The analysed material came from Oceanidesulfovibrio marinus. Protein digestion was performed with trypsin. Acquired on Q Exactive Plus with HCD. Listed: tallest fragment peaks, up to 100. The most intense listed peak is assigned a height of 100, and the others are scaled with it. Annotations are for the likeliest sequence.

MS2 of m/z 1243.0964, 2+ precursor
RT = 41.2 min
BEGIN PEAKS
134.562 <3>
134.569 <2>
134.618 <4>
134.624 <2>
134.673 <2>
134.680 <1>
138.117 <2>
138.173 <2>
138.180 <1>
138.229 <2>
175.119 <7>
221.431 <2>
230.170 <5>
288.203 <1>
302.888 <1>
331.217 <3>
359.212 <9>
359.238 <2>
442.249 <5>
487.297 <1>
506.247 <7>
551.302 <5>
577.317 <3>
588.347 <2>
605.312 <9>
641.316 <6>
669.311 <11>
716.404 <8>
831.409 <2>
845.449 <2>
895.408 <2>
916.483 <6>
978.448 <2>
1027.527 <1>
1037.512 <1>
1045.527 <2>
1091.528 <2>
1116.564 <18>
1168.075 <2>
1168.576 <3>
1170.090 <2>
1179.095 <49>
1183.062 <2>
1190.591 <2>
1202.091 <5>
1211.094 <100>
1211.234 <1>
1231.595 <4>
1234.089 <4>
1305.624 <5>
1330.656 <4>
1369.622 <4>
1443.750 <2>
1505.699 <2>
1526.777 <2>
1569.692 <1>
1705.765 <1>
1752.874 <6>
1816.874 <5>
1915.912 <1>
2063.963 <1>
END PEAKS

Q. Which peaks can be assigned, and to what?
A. {"1211.094": "precursor-CH4SO²⁺", "1116.564": "y11", "669.311": "b3", "605.312": "b3-CH4SO", "359.212": "b1", "716.404": "y7", "175.119": "y1", "506.247": "b2", "641.316": "a3", "916.483": "y9", "1752.874": "y17-CH4SO", "1305.624": "b9-CH4SO", "230.170": "tag ion", "442.249": "b2-CH4SO", "1816.874": "y17", "1234.089": "precursor-H2O²⁺", "1369.622": "b9", "1330.656": "y13", "1231.595": "y12", "331.217": "a1", "1190.591": "b8-CH4SO", "895.408": "b5", "359.238": "y3", "1443.750": "y14", "1045.527": "y10", "845.449": "y8", "978.448": "b6-CH4SO", "1091.528": "b7-CH4SO", "1526.777": "y15-CH4SO", "831.409": "b5-CH4SO", "1505.699": "b11-CH4SO", "588.347": "y5", "1569.692": "b11", "1027.527": "y10-H2O", "487.297": "y4", "288.203": "y2"}

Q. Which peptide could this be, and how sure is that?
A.
#1 [TMT6plex]-EM[Oxidation]YPEM[Oxidation]IVDAEAEGATQALR [0.99]